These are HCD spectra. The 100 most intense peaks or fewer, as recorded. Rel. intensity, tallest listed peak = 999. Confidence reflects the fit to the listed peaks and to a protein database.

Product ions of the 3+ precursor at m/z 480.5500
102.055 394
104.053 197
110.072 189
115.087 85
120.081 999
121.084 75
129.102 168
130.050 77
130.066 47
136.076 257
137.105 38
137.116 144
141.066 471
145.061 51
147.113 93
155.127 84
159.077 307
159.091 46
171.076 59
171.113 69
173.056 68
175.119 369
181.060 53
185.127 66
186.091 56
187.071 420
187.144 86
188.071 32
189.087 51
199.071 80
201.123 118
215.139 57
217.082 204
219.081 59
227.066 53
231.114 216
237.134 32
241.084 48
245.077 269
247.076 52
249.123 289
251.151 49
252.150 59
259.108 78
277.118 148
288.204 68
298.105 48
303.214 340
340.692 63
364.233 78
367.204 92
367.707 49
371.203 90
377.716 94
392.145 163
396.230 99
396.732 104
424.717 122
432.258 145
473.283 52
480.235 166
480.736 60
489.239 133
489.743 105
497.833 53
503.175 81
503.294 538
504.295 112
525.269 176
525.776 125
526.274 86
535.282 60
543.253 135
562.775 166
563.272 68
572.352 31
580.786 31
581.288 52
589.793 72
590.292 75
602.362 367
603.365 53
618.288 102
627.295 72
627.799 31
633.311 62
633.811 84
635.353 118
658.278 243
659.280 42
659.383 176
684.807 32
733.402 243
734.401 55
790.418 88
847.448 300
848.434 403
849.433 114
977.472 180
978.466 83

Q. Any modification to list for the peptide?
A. None.

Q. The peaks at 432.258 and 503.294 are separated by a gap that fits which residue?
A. The separation is 71.036, consistent with alanine (A) at residue mass 71.037.

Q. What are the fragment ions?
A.
y(1)+ 175.119
y(2)+ 303.214
y(3)+ 432.258
y(4)+ 503.294
y(4)++ 252.150
y(5)+ 602.362
y(6)+ 733.402
y(6)++ 367.204
y(7)+ 848.434
y(7)++ 424.717
y(8)+ 977.472
y(8)++ 489.239
y(9)++ 562.775
y(10)++ 627.295
y(11)++ 684.807
b(2)+ 187.071
y(10)-H2O++ 618.288
b(3)-H2O+ 298.105
a(2)+ 159.077
int(VA) 171.113
int(DE-CO) 217.082
int(DM-CO) 219.081
int(DE-H2O) 227.066
int(DE) 245.077
int(DM) 247.076
int(EF-CO) 249.123
int(EF-H2O) 259.108
int(EF) 277.118
int(DEF) 392.145
imm E 102.055
imm M 104.053
imm F 120.081
imm F isotope 121.084
y(6)++ isotope 367.707
y(8)++ isotope 489.743
y(4)+ isotope 504.295
y(9)++ isotope 563.272
y(5)+ isotope 603.365
y(10)++ isotope 627.799
y(6)+ isotope 734.401
y(7)+ isotope 849.433

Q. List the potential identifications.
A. ADEFEDMVAEKR
ID confidence: strong